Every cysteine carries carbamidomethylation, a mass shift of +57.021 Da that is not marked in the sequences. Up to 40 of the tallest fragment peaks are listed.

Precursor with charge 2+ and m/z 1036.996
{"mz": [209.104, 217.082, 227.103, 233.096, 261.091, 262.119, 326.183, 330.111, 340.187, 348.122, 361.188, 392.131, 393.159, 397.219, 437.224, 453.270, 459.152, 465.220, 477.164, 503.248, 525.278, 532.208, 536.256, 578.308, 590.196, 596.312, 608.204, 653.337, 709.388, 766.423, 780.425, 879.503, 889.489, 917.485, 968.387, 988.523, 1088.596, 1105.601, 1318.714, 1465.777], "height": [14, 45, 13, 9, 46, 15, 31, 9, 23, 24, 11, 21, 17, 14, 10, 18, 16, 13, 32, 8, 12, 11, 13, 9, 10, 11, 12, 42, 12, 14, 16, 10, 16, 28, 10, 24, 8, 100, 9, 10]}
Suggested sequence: SEMEMFNVPELIGAQAHAV (high)
Theoretical neutral mass: 2071.9707 Da; Intensity explained: 78%; Protein's organism: Homo sapiens; Residues whose order the peaks leave open: S1-E2, N7-V8, P9-E10, H17-V19
Identified fragments: 1105.601 y11, 261.091 int EM, 217.082 b2, 653.337 y7, 477.164 b4, 326.183 y3, 348.122 b3, 340.187 int PEL, 392.131 int MEM, 453.270 int PELI, 393.159 int MFN, 459.152 b4-H2O, 262.119 int FN, 766.423 y8, 397.219 y4, 209.104 int AH, 227.103 int PE, 608.204 b5, 525.278 y5, 596.312 y6, 361.188 int FNV, 1465.777 y14, 590.196 b5-H2O, 879.503 y9, 968.387 b8, 330.111 b3-H2O, 1318.714 y13, 233.096 int EM-CO

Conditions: Sample organism: Homo sapiens. The sample: clinical group: histologically normal; time: adult; material: monocytes; extract: basic reversed-phase peptide fractionation; method: basic reversed-phase fractionation, LTQ Orbitrap Elite; fraction: 24. The peptide ions were fragmented by HCD.